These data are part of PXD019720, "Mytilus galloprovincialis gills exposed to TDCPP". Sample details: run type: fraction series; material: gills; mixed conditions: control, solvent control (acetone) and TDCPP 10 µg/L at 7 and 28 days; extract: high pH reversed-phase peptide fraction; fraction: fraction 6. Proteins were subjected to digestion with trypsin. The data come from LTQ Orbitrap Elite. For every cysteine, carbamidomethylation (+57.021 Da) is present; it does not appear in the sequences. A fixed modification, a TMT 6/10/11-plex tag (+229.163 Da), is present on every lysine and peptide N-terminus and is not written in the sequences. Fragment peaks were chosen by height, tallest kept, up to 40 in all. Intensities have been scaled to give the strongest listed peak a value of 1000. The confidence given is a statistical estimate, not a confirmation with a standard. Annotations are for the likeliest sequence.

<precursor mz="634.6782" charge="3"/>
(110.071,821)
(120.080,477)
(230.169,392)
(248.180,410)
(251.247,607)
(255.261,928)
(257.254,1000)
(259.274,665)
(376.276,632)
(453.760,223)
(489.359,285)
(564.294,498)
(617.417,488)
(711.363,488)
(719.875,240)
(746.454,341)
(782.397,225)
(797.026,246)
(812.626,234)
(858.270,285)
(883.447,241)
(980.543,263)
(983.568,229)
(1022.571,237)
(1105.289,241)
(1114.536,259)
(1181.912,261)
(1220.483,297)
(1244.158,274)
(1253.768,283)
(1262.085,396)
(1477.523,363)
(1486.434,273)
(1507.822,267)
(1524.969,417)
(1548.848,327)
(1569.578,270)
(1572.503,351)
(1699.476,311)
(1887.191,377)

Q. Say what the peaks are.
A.
| m/z | ion |
|---|---|
| 376.276 | y1 |
| 489.359 | y2 |
| 617.417 | y4 |
| 746.454 | y5 |
| 564.294 | b3 |
| 711.363 | b4 |
| 782.397 | b5 |
| 883.447 | b6 |
| 120.080 | imm F |
| 230.169 | cleaved tag |

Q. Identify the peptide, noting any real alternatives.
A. GYNFATCLEGALK (0.99)

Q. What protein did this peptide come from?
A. glutamine--fructose-6-phosphate transaminase (isomerizing) (MGAL_10B021185, A0A8B6EZL0), residues 395 to 407.

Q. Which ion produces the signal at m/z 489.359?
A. m/z: 489.359 | Ion: y2 | Description: the last 2 residues (LK), charge 1+